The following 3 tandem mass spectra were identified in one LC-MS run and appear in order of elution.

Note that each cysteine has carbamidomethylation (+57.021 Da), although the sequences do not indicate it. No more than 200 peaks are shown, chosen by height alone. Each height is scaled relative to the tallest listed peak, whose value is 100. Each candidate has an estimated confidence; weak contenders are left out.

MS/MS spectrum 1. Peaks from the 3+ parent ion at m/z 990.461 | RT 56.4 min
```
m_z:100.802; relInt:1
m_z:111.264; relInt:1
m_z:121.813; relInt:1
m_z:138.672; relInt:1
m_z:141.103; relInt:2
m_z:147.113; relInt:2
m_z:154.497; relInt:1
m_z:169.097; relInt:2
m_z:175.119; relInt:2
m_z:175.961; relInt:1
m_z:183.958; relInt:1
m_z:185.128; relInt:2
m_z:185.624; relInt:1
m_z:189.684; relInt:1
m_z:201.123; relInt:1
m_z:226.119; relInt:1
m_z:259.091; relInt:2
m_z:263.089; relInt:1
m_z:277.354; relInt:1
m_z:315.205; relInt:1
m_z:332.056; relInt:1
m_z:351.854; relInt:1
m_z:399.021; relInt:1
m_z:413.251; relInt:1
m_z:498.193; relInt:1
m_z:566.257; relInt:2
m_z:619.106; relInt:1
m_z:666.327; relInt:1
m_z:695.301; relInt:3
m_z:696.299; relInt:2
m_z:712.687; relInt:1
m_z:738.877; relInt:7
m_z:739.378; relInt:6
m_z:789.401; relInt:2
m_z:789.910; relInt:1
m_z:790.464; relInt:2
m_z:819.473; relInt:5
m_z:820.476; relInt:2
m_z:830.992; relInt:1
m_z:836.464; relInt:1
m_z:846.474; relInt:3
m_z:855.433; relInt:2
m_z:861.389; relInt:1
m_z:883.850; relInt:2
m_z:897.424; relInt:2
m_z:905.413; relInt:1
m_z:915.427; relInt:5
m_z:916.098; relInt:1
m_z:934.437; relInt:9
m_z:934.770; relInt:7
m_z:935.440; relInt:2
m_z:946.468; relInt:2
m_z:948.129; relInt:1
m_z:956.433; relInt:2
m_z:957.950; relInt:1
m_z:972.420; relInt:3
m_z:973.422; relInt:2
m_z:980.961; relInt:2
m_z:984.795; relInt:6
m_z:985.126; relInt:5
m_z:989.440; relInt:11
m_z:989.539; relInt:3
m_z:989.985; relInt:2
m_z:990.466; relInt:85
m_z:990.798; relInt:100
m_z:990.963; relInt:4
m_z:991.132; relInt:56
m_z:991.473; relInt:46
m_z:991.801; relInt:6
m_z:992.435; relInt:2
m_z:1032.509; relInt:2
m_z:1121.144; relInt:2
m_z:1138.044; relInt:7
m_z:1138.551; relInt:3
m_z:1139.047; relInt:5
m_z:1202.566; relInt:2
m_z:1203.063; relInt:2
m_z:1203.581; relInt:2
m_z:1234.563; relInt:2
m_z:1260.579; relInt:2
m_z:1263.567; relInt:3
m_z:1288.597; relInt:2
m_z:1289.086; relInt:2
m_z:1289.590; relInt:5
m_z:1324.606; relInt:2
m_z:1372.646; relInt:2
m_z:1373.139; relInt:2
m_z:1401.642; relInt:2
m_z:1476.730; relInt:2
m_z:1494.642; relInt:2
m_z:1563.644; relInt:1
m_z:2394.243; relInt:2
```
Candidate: PAGPAGDEPAESPSETPGPSPAGPTRDEPAK (0.90)
Theoretical neutral mass: 2968.3686 Da; Bond coverage: 10 of 30; Observed mass: 2968.361 Da
Peak annotations: {"147.113": "y1+ +K", "315.205": "y3+ +PA", "1476.730": "y15+", "738.877": "y15++", "789.401": "y16++ +T", "1138.044": "y23++", "1202.566": "y24++ +E", "1288.597": "y26++ +GD", "1372.646": "y28++ +PA", "915.427": "y28+++", "934.437": "y29+++ +G", "169.097": "b2+ +PA", "226.119": "b3+ +G", "566.257": "b7+", "695.301": "b8+ +E", "992.435": "b11+ +PAE", "201.123": "y2-NH3+", "980.961": "y20-NH3++", "141.103": "a2+", "984.795": "precursor-NH3+++", "990.466": "precursor+++", "696.299": "b8+ isotope", "739.378": "y15++ isotope", "934.770": "y29+++ isotope", "985.126": "precursor-NH3+++ isotope", "990.798": "precursor+++ isotope", "991.132": "precursor+++ 2nd isotope", "991.473": "precursor+++ 3rd isotope", "1138.551": "y23++ isotope", "1139.047": "y23++ 2nd isotope", "1203.063": "y24++ isotope", "1373.139": "y28++ isotope"}

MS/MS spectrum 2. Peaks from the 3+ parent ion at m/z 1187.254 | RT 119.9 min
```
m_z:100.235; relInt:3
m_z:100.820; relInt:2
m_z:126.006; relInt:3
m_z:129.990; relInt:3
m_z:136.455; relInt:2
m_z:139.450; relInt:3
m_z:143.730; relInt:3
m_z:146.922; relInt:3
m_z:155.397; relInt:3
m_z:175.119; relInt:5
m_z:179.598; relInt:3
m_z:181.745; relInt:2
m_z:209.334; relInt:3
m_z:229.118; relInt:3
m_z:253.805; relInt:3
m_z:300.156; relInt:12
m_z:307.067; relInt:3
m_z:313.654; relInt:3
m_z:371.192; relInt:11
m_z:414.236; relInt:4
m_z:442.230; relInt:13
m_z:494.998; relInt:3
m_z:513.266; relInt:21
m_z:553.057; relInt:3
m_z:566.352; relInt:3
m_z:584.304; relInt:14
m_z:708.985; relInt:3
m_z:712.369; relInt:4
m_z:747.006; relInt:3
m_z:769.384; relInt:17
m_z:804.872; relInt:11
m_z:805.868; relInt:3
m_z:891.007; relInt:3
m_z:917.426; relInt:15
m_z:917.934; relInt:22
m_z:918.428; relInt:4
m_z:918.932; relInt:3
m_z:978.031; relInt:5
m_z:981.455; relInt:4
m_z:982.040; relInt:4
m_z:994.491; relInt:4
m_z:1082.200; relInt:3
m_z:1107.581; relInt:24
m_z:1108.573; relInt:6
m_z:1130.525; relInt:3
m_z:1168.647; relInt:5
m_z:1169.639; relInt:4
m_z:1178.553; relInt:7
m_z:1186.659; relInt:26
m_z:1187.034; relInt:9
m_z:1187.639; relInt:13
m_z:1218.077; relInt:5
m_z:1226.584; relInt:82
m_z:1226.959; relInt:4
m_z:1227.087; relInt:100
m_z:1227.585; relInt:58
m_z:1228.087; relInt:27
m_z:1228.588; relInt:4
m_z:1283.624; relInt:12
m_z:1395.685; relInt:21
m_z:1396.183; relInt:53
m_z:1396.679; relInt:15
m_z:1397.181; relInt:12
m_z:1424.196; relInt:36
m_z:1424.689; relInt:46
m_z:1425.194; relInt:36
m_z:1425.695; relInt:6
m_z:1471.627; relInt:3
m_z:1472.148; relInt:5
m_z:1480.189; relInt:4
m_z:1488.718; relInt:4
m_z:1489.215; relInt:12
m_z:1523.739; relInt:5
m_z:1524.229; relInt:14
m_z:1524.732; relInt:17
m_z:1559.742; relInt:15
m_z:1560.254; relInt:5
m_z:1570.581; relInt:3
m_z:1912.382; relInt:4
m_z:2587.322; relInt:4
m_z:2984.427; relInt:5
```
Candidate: DLAAAAAQGPQLPPPQAQPQPSGTGGGVSGQDRYDR isolated at M+1 (0.90)
Theoretical neutral mass: 3557.7247 Da; Bond coverage: 14 of 35; Observed mass: 3558.740 Da (M+1 peak)
Peak annotations: {"175.119": "y1+ +R", "804.872": "y16++", "917.426": "y18++ +PQ", "981.455": "y19++ +Q", "1226.584": "y24++", "1395.685": "y27++ +PQL", "1424.196": "y28++ +G", "1523.739": "y30++ +AQ", "229.118": "b2+ +DL", "300.156": "b3+ +A", "371.192": "b4+ +A", "442.230": "b5+ +A", "513.266": "b6+ +A", "584.304": "b7+ +A", "712.369": "b8+ +Q", "769.384": "b9+ +G", "994.491": "b11+ +PQ", "1107.581": "b12+ +L", "1218.077": "y24-NH3++", "414.236": "a5+", "917.934": "y18++ isotope", "918.428": "y18++ 2nd isotope", "918.932": "y18++ 3rd isotope", "1227.087": "y24++ isotope", "1227.585": "y24++ 2nd isotope", "1228.087": "y24++ 3rd isotope", "1396.183": "y27++ isotope", "1396.679": "y27++ 2nd isotope", "1397.181": "y27++ 3rd isotope", "1424.689": "y28++ isotope", "1425.194": "y28++ 2nd isotope", "1425.695": "y28++ 3rd isotope", "1524.229": "y30++ isotope", "1524.732": "y30++ 2nd isotope"}

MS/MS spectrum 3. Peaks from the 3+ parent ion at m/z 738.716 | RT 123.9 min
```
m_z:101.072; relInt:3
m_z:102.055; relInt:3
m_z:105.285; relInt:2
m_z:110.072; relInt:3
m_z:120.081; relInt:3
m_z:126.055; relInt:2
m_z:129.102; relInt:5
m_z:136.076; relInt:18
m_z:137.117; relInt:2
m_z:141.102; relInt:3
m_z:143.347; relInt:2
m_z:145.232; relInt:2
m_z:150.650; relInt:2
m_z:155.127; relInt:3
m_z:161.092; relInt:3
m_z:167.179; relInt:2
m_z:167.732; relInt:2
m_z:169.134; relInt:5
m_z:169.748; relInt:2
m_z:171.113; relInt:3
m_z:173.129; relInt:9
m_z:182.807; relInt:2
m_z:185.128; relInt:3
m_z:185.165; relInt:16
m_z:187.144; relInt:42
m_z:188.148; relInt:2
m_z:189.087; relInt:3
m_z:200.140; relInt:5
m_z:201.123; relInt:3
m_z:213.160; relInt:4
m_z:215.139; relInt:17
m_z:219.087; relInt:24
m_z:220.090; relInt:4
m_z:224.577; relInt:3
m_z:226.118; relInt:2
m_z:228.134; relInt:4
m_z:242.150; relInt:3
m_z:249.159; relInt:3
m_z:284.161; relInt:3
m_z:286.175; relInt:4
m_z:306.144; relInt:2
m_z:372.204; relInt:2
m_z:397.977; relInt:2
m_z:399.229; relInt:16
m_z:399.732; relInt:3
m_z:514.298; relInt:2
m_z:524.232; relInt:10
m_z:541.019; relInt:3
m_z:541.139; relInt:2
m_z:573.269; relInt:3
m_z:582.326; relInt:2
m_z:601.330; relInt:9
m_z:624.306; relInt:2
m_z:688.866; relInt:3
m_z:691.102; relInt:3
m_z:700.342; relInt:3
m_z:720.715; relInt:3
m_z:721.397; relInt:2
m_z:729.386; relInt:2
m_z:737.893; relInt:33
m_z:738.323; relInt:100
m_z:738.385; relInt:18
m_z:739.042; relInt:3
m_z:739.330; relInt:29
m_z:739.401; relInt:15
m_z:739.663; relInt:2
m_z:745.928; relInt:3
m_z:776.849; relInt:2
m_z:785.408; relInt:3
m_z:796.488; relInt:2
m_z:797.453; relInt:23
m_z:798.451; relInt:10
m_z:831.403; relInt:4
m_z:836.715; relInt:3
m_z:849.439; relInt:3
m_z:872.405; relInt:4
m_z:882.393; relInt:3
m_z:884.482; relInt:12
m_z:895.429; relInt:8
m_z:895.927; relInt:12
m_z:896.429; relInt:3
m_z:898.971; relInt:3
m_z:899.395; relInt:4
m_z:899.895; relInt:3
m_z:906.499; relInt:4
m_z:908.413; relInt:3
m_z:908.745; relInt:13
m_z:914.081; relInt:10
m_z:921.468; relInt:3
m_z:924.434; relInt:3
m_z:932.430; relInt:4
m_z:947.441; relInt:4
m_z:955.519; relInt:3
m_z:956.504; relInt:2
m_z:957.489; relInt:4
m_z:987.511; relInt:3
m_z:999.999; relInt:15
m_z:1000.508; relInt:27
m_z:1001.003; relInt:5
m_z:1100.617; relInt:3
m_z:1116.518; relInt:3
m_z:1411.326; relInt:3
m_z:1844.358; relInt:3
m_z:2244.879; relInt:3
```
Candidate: TLSDVEDQKELASPVSPELR isolated at M+1 (0.90)
Theoretical neutral mass: 2212.1223 Da; Bond coverage: 9 of 19; Observed mass: 2213.126 Da (M+1 peak)
Peak annotations: {"514.298": "y4+", "601.330": "y5+ +S", "797.453": "y7+ +PV", "399.229": "y7++", "884.482": "y8+ +S", "955.519": "y9+ +A", "849.439": "y15++", "898.971": "y16++ +V", "999.999": "y18++ +SD", "215.139": "b2+ +TL", "573.269": "b10++", "284.161": "b3-H2O+", "187.144": "a2+", "738.385": "precursor+++", "101.072": "imm. Q", "102.055": "imm. E", "188.148": "a2+ isotope", "399.732": "y7++ isotope", "798.451": "y7+ isotope", "1000.508": "y18++ isotope", "1001.003": "y18++ 2nd isotope"}

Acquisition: Origin (species): Homo sapiens. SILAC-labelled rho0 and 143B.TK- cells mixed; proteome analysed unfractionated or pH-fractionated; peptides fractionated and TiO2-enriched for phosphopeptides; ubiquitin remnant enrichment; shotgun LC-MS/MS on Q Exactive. Proteolysis was carried out with trypsin. Peptides were fragmented with HCD.